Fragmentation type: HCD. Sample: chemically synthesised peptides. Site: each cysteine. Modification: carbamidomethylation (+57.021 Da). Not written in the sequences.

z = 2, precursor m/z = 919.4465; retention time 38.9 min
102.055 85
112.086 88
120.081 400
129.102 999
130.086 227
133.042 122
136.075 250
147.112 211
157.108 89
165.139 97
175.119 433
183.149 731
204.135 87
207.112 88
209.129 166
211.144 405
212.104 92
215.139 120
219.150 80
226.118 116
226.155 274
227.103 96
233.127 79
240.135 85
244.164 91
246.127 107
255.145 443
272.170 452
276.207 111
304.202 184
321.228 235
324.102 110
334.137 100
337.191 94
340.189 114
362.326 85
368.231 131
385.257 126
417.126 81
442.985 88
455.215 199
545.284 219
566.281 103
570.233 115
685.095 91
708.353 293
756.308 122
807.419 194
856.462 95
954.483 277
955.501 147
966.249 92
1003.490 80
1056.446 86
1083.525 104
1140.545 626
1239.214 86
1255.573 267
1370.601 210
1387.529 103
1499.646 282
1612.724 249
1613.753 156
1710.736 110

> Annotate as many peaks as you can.
immonium E = 102.055, immonium R-NH3 = 112.086, immonium F = 120.081, immonium C(cam) = 133.042, immonium Y = 136.075, y1-H2O = 157.108, y1 = 175.119, internal-PL-CO = 183.149, b2-NH3 = 209.129, internal-PL = 211.144, b2 = 226.155, y2-NH3 = 255.145, y2 = 272.170, b3-H2O = 321.228, internal-YC = 324.102, internal-GEF = 334.137, y3-NH3 = 368.231, y3 = 385.257, internal-EDDG = 417.126, internal-PLED = 455.215, y4 = 545.284, b5-NH3 = 566.281, internal-FVYC = 570.233, y5 = 708.353, y6 = 807.419, y7 = 954.483, y8 = 1083.525, y9 = 1140.545, y10 = 1255.573, y11 = 1370.601, y12 = 1499.646, y13 = 1612.724

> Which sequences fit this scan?
1. KPLEDDGEFVYCLPR - high, 99%

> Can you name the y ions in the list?
y1, y2, y3, y4, y5, y6, y7, y8, y9, y10, y11, y12 and y13.

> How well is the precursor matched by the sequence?
Using the theoretical m/z of 919.4431, one obtains an error of +3.7 ppm.

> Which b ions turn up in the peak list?
b2.

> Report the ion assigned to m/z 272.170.
m/z 272.170: y2, the last 2 residues (PR), charge 1+.